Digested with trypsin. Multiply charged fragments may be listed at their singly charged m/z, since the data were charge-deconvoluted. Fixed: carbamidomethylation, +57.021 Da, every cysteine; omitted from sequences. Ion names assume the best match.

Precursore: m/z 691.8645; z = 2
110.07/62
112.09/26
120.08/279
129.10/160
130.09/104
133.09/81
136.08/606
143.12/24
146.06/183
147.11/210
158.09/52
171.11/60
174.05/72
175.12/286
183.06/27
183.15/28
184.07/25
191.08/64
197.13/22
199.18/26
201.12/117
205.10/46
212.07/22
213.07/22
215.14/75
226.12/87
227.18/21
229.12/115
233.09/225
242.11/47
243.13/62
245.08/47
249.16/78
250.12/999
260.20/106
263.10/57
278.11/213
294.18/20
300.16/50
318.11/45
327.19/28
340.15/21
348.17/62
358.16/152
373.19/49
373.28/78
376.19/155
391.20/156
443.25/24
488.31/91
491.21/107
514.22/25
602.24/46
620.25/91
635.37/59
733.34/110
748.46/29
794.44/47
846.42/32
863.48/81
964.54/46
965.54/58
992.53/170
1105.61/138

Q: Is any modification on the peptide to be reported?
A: No reportable modification.

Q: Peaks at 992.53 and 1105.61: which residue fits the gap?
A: Difference 113.08, in line with leucine or isoleucine (L/I) (residue mass 113.08).

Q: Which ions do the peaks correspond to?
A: imm. F (120.08) | y1-H2O (129.10) | y1-NH3 (130.09) | imm. Y (136.08) | y1 (147.11) | int(II-CO) (199.18) | int(DI-CO) (201.12) | int(LE-CO) (215.14) | int(II) (227.18) | int(DI) (229.12) | int(LE) (243.13) | int(ED) (245.08) | a2 (250.12) | y2 (260.20) | int(FD) (263.10) | b2 (278.11) | int(LED-H2O) (340.15) | int(LED) (358.16) | b3-H2O (373.19) | y3 (373.28) | int(DIF) (376.19) | b3 (391.20) | y4 (488.31) | int(DIFD) (491.21) | y5 (635.37) | y6 (748.46) | y7 (863.48) | y8 (992.53) | y9 (1105.61)

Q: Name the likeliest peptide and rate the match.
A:
  NYLEDIFDIIK 99%

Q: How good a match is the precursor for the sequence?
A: Calculated m/z 691.8637 implies an error of +1.1 ppm.

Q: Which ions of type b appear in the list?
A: b2 and b3.

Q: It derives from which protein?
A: Serine/threonine-protein kinase TOR (LOC118271657, A0A2H1WT43, Spodoptera frugiperda), residues 977 to 987 (not unique: other genes encoding it, 1).

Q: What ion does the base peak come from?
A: The ion a2 gives the peak at m/z 250.12; it corresponds to the first 2 residues (NY), charge 1+, minus CO.